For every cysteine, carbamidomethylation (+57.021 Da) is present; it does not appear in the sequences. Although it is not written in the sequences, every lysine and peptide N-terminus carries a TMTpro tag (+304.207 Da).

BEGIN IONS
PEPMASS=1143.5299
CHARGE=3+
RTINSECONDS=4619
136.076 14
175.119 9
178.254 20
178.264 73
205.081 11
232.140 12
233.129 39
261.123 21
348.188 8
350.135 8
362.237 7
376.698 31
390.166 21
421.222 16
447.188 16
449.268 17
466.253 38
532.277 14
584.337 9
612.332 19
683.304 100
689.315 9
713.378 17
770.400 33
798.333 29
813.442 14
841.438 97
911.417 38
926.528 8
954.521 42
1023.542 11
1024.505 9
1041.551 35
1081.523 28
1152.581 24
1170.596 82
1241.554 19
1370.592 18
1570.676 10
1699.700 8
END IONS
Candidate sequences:
- GSYTGALSEPYEGLEAEECGILDGCPHGR 0.99
Chemical formula: C139[13C]7H223N37[15N]2O52S2
Calculated mass: 3427.5621 Da
Mass error: +1.7 ppm
Protein's organism: Mus musculus
Order taken from the database: P10-E15, A16-E17, G24-C25, P26-H27
Interpreted peaks:
ion	m/z
immonium Y	136.076
y1	175.119
y2	232.140
internal-PY-CO	233.129
internal-PY	261.123
internal-YEG	350.135
b1	362.237
internal-EPY	390.166
internal-PYEG	447.188
b2	449.268
y4	466.253
a3	584.337
b3	612.332
y6	683.304
internal-PYEGLE	689.315
b4	713.378
b5	770.400
y7	798.333
a6	813.442
b6	841.438
y8	911.417
a7	926.528
b7	954.521
b8-H2O	1023.542
y9	1024.505
b8	1041.551
y10	1081.523
b9-H2O	1152.581
b9	1170.596
y11	1241.554
y12	1370.592
y14	1570.676

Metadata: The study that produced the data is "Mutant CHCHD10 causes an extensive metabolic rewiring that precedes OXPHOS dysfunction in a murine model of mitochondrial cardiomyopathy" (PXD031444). Sample source (organism): Mus musculus. Sample details: material: heart. enzyme=trypsin. The instrument in this experiment was Orbitrap Fusion Lumos; ions were fragmented by HCD.